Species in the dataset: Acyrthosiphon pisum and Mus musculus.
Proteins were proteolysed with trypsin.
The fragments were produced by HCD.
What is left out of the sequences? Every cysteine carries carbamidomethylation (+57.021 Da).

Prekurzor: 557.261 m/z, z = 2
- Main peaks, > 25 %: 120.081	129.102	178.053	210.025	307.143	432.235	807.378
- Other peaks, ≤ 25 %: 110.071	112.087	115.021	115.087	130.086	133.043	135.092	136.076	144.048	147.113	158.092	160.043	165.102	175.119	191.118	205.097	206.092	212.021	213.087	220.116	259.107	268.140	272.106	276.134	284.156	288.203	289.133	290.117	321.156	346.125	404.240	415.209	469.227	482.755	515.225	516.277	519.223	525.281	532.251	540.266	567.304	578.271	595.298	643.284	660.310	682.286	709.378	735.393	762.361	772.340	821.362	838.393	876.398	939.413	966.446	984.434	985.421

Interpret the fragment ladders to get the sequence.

Precursor m/z 557.261, charge 2+, neutral mass 1112.507 Da.

Start at 19.018 (water plus a proton) and follow the y series from the C-terminus:
y1 147.113: +128.095 = K
y2 307.143: +160.030 = C(+57.02)
y4 519.223: +212.080 = a gap, perhaps D + P
y5 682.286: +163.063 = Y
y6 838.393: +156.107 = R
y7 966.446: +128.053 = Q
Interval from the last y ion to the full peptide (MH+): 147.07 = F

From a start of one proton (1.007), the b ions read from the N-terminal end:
b2 276.134: +275.127 = a gap, perhaps F + Q, or K + M(+15.99)
b3 432.235: +156.101 = R
b4 595.298: +163.063 = Y
b6 807.378: +212.080 = a gap, perhaps D + P
Beyond the last b ion, up to the whole peptide (MH+, less water): 288.13 = a gap, perhaps C(+57.02) + K

Reading, N- to C-terminus: FQRY<212.080>CK (unresolved stretches are given as masses).

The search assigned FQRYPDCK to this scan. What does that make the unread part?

PD accounts for the 212.080 gap (calc. 212.080).
The peptide's calculated mass is 1112.507 Da.

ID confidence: 0.99
What each peak is: 147.11 y1, 307.14 y2, 519.22 y4, 682.29 y5, 838.39 y6, 966.45 y7, 276.13 b2, 432.24 b3, 595.30 b4, 807.38 b6, 129.10 y1-H2O, 130.09 y1-NH3, 289.13 y2-H2O, 290.12 y2-NH3, 821.36 y6-NH3, 259.11 b2-NH3, 415.21 b3-NH3, 578.27 b4-NH3, 404.24 a3, 567.30 a4, 213.09 internal-PD, 532.25 internal-RYPD, 112.09 Imm-R-NH3, 120.08 Imm-F, 133.04 Imm-C(cam), 136.08 Imm-Y